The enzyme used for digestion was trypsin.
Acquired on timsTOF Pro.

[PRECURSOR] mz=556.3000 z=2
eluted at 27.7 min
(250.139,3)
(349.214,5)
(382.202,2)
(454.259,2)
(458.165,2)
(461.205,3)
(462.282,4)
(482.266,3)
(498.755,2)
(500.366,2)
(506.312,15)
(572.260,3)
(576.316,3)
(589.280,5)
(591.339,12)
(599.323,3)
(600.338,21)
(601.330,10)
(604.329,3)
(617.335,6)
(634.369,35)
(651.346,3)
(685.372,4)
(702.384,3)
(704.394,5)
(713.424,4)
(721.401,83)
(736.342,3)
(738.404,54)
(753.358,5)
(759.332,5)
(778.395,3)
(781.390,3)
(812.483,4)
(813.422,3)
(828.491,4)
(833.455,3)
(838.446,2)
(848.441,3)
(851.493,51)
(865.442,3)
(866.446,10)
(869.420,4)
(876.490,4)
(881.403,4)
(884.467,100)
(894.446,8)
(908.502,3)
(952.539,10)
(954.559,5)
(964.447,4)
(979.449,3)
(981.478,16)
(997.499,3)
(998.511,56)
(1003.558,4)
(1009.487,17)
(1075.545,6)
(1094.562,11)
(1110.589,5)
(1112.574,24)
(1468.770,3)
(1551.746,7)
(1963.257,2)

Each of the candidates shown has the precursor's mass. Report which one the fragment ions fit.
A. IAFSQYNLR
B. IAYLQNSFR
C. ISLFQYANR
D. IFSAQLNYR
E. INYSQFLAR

Chosen: E (INYSQFLAR).

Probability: 0.99
Ions assigned: 461.205 -> b4-NH3; 506.312 -> y4; 634.369 -> y5; 721.401 -> y6; 736.342 -> b6-NH3; 753.358 -> b6; 838.446 -> a7; 848.441 -> b7-H2O; 866.446 -> b7; 884.467 -> y7; 981.478 -> y8-NH3; 998.511 -> y8